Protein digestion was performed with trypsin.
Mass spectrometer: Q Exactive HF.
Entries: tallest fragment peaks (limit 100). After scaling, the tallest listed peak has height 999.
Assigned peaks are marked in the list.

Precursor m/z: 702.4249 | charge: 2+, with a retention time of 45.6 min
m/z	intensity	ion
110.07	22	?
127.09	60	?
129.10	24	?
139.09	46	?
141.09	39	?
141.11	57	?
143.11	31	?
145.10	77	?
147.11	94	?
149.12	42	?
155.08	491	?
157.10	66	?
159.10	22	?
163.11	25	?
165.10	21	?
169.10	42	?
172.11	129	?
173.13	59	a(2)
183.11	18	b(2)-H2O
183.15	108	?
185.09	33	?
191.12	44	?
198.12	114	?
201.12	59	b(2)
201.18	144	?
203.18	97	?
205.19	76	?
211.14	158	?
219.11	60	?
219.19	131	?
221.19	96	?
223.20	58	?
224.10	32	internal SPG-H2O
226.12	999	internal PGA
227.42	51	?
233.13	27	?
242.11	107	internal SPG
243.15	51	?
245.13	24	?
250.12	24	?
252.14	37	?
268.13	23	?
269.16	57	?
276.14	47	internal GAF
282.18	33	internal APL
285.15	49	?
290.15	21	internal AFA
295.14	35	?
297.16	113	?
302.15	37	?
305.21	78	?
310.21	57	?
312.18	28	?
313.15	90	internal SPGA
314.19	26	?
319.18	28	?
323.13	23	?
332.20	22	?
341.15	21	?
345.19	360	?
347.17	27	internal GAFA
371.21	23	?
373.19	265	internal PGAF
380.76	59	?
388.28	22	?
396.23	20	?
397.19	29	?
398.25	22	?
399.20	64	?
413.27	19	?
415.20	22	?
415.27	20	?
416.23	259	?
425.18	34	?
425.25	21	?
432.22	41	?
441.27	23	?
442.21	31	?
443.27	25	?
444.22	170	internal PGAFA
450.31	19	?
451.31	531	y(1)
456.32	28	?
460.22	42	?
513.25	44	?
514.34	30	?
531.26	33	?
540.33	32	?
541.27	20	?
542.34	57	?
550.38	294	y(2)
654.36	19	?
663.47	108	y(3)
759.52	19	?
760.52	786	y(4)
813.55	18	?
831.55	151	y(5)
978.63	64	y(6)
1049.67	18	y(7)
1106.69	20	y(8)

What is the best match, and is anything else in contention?
ISPGAFAPLVK[+304.2054] (confidence 99%)

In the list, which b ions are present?
b2.

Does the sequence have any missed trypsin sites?
Zero.